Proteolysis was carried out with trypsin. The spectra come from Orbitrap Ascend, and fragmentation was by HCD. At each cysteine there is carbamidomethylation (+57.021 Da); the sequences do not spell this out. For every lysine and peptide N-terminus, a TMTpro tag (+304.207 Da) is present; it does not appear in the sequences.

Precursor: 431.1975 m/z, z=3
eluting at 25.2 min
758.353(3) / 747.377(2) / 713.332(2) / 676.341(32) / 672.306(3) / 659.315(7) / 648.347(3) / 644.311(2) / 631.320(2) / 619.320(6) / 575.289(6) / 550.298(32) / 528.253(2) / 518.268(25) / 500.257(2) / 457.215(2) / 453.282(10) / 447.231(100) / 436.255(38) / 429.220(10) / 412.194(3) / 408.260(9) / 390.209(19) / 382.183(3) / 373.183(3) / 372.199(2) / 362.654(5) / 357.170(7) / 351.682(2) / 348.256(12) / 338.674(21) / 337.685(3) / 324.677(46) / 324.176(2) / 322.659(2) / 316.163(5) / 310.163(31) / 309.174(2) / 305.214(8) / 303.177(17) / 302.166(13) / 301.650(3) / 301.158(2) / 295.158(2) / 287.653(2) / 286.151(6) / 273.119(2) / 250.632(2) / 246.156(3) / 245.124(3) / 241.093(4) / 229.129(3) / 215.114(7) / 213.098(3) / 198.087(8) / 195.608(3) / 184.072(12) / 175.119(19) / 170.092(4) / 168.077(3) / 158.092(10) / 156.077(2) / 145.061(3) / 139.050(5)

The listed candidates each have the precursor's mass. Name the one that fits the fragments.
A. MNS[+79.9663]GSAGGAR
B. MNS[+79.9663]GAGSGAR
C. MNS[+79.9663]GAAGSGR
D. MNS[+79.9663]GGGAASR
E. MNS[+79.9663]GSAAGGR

MNS[+79.9663]GAGSGAR, choice B. Matched b and y ions by option: 7 for A, 10 for B, 6 for C, 5 for D and 5 for E.

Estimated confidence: secure
Fragment annotation: 145.061 int. GS | 158.092 y1-NH3 | 175.119 y1 | 195.608 y4 2+ | 215.114 y5-H2O 2+ | 229.129 y2-NH3 | 246.156 y2 | 250.632 y6-H2O 2+ | 273.119 int. GAGS | 286.151 y3-NH3 | 303.177 y3 | 305.214 cleaved tag | 322.659 y8-H3PO4 2+ | 372.199 y4-H2O | 373.183 y4-NH3 | 390.209 y4 | 408.260 a1 | 429.220 y5-H2O | 436.255 b1 | 447.231 y5 | 500.257 y6-H2O | 518.268 y6 | 550.298 b2 | 575.289 y7 | 619.320 b3-H3PO4 | 644.311 y8-H3PO4 | 676.341 b4-H3PO4 | 747.377 b5-H3PO4 | 758.353 y9-H3PO4